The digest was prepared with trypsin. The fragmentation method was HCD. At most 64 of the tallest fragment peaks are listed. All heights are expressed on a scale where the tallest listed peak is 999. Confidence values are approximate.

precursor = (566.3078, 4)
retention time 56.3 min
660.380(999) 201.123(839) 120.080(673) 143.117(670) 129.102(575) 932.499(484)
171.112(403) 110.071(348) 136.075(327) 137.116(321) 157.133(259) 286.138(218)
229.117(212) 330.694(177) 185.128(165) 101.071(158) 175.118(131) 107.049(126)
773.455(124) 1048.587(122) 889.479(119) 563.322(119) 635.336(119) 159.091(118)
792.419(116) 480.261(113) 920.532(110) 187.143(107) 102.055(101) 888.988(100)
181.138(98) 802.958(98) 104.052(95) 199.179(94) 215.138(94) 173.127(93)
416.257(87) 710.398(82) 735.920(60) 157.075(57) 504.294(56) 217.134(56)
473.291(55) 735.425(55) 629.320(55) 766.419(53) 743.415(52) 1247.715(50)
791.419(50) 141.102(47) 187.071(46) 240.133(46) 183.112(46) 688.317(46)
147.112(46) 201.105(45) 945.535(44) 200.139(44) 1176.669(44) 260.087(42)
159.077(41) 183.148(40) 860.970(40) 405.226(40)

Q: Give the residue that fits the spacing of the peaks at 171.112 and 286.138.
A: Observed 115.026, residue mass 115.027, matched to aspartate (D).

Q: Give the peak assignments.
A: y1 +R (175.12), y3 +LQ (416.26), y4 +F (563.32), y5 +P (660.38), y5++ (330.69), y6 +L (773.46), y7 +F (920.53), y8 +Q (1048.59), y9 +K (1176.67), y10 +A (1247.72), y13++ +TQK (802.96), y15++ +GD (888.99), y16++ +S (932.50), b2 +VA (171.11), b3 +D (286.14), a2 (143.12), int AD-CO (159.08), int IS-CO (173.13), int IS-H2O (183.11), int AD (187.07), int KA (200.14), int IS (201.12), int DI (229.12), int SGD (260.09), imm(Q) (101.07), imm(F) (120.08)

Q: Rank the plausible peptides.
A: VADISGDTQKAKQFLPFLQR
Conf.: firm

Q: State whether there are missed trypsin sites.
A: 2 left uncut: after K10 and K12.